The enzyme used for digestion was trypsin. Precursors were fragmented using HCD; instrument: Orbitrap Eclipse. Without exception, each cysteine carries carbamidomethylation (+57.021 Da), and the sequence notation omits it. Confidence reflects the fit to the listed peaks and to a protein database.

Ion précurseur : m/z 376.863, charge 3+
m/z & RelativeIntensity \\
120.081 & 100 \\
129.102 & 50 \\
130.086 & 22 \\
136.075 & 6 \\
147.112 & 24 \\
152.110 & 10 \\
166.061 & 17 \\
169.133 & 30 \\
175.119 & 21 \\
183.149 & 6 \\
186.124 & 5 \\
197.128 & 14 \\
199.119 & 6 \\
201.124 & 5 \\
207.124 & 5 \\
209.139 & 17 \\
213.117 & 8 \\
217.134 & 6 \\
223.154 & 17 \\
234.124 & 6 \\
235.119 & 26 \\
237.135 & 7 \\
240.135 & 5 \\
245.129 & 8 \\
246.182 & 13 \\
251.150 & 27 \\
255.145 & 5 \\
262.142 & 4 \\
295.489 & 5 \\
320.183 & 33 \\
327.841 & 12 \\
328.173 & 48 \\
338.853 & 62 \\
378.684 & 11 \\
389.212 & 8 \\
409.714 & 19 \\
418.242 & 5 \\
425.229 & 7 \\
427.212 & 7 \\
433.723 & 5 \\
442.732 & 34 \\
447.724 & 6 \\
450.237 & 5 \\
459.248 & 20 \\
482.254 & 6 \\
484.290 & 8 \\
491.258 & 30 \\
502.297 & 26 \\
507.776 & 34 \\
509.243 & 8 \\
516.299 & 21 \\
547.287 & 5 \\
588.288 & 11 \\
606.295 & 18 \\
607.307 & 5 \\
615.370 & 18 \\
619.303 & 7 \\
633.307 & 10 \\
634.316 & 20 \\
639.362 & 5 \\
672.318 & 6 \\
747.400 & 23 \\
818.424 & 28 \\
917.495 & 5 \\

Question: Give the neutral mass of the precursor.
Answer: Taking the proton mass 1.00728 off the m/z and then multiplying by 3 gives 1127.567 Da.

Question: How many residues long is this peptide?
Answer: Its length is 9 residues.

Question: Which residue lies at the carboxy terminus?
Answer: K, lysine.

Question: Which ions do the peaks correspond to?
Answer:
120.08 → F immonium
129.10 → y1-H2O
442.73 → y7++
491.26 → y8++
147.11 → y1
747.40 → y6
130.09 → y1-NH3
634.32 → y5
327.84 → y8+++
152.11 → y2++
245.13 → b2
482.25 → y8-H2O++
217.13 → a2
295.49 → y7+++
433.72 → y7-H2O++
547.29 → y4
418.24 → y3

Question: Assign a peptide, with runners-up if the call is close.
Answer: FPHLSEDRK 99%